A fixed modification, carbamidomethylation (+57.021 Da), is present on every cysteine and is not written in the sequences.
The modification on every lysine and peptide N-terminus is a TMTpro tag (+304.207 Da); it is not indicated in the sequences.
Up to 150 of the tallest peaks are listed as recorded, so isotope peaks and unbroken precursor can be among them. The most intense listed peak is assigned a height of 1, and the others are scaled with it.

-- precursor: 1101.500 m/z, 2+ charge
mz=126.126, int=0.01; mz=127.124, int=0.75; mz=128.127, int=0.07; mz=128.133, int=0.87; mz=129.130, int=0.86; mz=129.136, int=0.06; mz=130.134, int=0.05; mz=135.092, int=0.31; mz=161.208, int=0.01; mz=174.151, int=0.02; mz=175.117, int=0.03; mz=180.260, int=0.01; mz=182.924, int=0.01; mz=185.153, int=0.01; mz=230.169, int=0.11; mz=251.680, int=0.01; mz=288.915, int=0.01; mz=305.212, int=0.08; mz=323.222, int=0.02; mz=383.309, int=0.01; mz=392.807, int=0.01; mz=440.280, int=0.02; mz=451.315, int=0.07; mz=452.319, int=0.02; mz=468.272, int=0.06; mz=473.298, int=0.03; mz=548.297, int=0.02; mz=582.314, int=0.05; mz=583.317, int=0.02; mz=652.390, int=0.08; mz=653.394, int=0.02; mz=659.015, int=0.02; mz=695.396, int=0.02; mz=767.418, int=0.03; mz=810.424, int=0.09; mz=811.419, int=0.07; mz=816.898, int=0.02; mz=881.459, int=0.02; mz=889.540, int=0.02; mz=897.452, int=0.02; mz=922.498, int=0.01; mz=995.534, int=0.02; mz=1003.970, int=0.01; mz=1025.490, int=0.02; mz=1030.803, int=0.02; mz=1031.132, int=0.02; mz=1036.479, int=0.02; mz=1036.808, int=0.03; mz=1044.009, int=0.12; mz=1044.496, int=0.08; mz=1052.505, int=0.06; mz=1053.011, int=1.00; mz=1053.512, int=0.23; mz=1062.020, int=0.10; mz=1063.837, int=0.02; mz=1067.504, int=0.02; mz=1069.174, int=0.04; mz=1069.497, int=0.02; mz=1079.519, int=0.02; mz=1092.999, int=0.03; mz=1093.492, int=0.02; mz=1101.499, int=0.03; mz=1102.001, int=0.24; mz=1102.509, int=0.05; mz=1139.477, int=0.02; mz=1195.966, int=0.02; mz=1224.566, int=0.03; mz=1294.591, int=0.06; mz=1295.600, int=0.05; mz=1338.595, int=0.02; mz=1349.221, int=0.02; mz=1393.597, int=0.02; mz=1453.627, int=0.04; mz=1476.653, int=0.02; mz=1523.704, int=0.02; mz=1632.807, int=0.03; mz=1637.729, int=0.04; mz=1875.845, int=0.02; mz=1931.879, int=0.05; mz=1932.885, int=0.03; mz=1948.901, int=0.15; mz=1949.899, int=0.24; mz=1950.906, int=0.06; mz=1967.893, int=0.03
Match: YNLDAS(+79.97)EEEDSNK (very strong)
Mods: phosphorylation on S6
Chemical formula: C77[13C]14H143N18[15N]4O38P
Calculated monoisotopic mass: 2201.0022 Da
Bond coverage: 9 of 12
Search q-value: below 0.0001
Organism: Homo sapiens
Precursor neutral mass: 2200.985 Da
Stretches of unproven order: S6-E7, S11-N12
Peak labels:
451.32 → y1
652.39 → y3
767.42 → y4
1025.49 → y6
468.27 → b1
582.31 → b2
695.40 → b3
810.42 → b4
881.46 → b5
1294.59 → y9-H3PO4
1079.52 → b7-H3PO4
440.28 → a1
1052.51 → precursor-H3PO4++
1101.50 → precursor++
305.21 → tag ion
126.13 → tag reporter
127.12 → tag reporter
128.13 → tag reporter
128.13 → tag reporter
129.13 → tag reporter
129.14 → tag reporter
130.13 → tag reporter
452.32 → y1 isotope
583.32 → b2 isotope
653.39 → y3 isotope
1295.60 → y9-H3PO4 isotope

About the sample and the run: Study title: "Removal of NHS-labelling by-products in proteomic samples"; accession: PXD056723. Species in the dataset: Homo sapiens and Bos taurus. Experimental condition: strain: Expi293; material: cell line tryptic peptides; treatment: pooled quench conditions; extract: phosphopeptide enriched (Zr IMAC); pooled channels: Tris, hydroxylamine, methylamine quench. Digestion: trypsin. Instrument: Orbitrap Ascend (fragmentation by HCD).